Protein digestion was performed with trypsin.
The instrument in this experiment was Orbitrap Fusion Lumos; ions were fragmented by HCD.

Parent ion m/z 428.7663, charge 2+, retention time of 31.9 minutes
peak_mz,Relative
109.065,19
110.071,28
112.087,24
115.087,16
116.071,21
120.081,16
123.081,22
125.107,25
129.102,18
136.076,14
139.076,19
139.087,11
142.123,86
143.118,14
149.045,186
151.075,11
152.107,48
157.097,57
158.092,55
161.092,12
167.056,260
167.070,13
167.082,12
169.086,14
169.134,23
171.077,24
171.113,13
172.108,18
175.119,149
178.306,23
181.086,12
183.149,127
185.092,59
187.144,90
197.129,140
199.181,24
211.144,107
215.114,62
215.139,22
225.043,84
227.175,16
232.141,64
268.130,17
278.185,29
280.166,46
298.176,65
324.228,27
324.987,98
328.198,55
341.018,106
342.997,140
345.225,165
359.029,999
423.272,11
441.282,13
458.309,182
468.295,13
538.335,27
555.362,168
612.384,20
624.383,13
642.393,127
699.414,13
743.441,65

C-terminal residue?
Arginine (R).

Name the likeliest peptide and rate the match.
LTSPLLGR (high)

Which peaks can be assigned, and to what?
458.309 -> y4; 555.362 -> y5; 345.225 -> y3; 175.119 -> y1; 197.129 -> b2-H2O; 642.393 -> y6; 187.144 -> a2; 298.176 -> int SPL; 743.441 -> y7; 232.141 -> y2; 215.114 -> y2-NH3; 328.198 -> y3-NH3; 158.092 -> y1-NH3; 280.166 -> int SPL-H2O; 278.185 -> y5++; 538.335 -> y5-NH3; 324.228 -> int PLL; 112.087 -> imm. R-NH3; 215.139 -> b2; 624.383 -> y6-H2O; 441.282 -> y4-NH3

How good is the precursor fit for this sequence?
Computed m/z 428.7662, giving +0.3 ppm error.